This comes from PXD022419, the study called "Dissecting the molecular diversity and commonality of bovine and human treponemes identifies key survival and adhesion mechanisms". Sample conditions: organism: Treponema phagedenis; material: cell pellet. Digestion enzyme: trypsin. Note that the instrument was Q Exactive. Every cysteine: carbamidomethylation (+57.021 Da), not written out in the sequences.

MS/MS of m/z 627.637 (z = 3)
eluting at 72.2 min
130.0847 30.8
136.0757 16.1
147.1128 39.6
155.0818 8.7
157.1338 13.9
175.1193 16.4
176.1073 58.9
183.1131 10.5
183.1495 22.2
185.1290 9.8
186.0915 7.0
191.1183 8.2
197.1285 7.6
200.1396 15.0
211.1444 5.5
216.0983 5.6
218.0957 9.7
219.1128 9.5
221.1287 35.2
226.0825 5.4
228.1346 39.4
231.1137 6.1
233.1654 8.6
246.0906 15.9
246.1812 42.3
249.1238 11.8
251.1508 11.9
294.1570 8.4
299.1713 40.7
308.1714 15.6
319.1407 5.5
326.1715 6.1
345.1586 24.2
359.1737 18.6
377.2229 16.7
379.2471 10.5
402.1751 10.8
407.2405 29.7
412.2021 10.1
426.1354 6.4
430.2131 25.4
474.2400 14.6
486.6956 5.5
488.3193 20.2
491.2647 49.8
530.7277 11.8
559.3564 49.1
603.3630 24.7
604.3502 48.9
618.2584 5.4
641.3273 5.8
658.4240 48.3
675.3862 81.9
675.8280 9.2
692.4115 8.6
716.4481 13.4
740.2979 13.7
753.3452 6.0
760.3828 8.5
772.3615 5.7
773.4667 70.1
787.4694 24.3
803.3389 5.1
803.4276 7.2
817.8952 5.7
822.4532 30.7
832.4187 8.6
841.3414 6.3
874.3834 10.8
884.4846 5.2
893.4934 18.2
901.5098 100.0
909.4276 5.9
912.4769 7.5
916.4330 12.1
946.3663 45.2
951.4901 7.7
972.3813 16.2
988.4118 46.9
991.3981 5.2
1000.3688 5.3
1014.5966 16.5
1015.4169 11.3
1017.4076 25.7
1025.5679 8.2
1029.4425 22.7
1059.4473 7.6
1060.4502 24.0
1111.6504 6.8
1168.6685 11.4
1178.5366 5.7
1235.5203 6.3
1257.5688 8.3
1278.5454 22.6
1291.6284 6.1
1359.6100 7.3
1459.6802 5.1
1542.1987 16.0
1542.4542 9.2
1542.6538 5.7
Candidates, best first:
#1 FTNLNNFDAFAINMVK plus a sodium ion in place of a proton (+21.982 Da), site not determined - 90%
Peak assignments: y6 = 675.3862, y4 = 491.2647, y5 = 604.3502, b8 = 988.4118, y2 = 246.1812, int. AIN = 299.1713, y1 = 147.1128, a2 = 221.1287, y1-NH3 = 130.0847, y7 = 822.4532, int. AINM = 430.2131, b3-H2O = 345.1586, int. INM = 359.1737, y8 = 893.4934, y3 = 377.2229, y4-NH3 = 474.2400, b2 = 249.1238, b9 = 1059.4473, b2-H2O = 231.1137